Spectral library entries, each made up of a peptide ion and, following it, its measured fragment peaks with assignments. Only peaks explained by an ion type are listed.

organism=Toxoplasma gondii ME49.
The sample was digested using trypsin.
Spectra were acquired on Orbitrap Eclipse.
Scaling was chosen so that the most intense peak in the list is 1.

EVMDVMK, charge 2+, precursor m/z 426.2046
• 104.052 → 1.00 <immonium M>
• 278.154 → 0.79 <y2>
• 623.292 → 0.78 <y5>
• 147.113 → 0.75 <y1>
• 492.251 → 0.70 <y4>
• 201.123 → 0.65 <a2>
• 346.145 → 0.59 <internal-VMD>
• 247.075 → 0.55 <internal-MD>
• 129.102 → 0.46 <y1-H2O>
• 130.086 → 0.39 <y1-NH3>
• 377.223 → 0.37 <y3>
• 84.080 → 0.32 <immonium K-NH3>
• 84.044 → 0.30 <immonium E-H2O>
• 102.055 → 0.23 <a1>
• 187.108 → 0.17 <internal-DV-CO>
• 215.103 → 0.15 <internal-DV>
• 457.178 → 0.11 <b4-H2O>
• 211.108 → 0.11 <b2-H2O>
• 260.144 → 0.11 <y2-H2O>
• 342.150 → 0.10 <b3-H2O>
• 219.080 → 0.08 <internal-MD-CO>
• 88.039 → 0.05 <immonium D>
• 229.119 → 0.05 <b2>
Confidence: 0.99

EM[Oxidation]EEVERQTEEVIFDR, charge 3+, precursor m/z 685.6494
• 889.935 → 1.00 <y14++>
• 711.357 → 0.55 <y11++>
• 760.892 → 0.48 <y12++>
• 550.299 → 0.46 <y4>
• 825.411 → 0.42 <y13++>
• 259.075 → 0.36 <b2-H2O>
• 881.429 → 0.27 <y14-NH3++>
• 778.411 → 0.26 <y6>
• 649.366 → 0.24 <y5>
• 880.930 → 0.21 <y14-H2O++>
• 907.451 → 0.20 <y7>
• 175.119 → 0.19 <y1>
• 437.214 → 0.18 <y3>
• 646.829 → 0.17 <y10++>
• 751.888 → 0.14 <y12-H2O++>
• 517.165 → 0.13 <b4-H2O>
• 1130.478 → 0.13 <b9-H2O>
Confidence: 0.99